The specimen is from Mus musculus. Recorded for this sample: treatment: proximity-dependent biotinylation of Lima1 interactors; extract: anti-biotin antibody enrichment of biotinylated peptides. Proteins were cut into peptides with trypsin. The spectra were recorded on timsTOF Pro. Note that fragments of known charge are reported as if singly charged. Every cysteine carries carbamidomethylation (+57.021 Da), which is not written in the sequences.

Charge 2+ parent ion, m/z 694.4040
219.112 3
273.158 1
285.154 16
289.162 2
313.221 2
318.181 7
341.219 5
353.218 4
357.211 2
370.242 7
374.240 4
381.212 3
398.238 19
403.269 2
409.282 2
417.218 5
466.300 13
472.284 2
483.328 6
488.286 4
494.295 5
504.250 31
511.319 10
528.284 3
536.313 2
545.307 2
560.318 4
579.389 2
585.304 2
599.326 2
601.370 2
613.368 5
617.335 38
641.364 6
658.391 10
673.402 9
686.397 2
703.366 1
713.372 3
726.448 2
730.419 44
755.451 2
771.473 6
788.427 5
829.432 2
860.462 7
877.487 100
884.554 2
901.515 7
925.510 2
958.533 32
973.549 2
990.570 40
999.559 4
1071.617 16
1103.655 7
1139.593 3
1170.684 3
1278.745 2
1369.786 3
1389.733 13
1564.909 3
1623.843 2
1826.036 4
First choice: GLNLLFLLSQNR
Reliability: 99%
Other candidates: -
Monoisotopic mass: 1386.7983 Da
Error: -3.5 ppm
Bond coverage: 8 of 11
From protein: 26S proteasome non-ATPase regulatory subunit 8 (Psmd8, Q9CX56)
Organism: Mus musculus
Cleavage: one end was not made by the enzyme
Annotation: b3 = 285.154, y2 = 289.162, internal LNL = 341.219, a4 = 370.242, internal LLF = 374.240, b4-NH3 = 381.212, b4 = 398.238, y3 = 417.218, a5 = 483.328, internal NLLF = 488.286, b5-NH3 = 494.295, y4 = 504.250, b5 = 511.319, y5-H2O = 599.326, y5 = 617.335, b6-NH3 = 641.364, b6 = 658.391, y6 = 730.419, b7 = 771.473, y7-NH3 = 860.462, y7 = 877.487, b8 = 884.554, y8-NH3 = 973.549, y8 = 990.570, y9 = 1103.655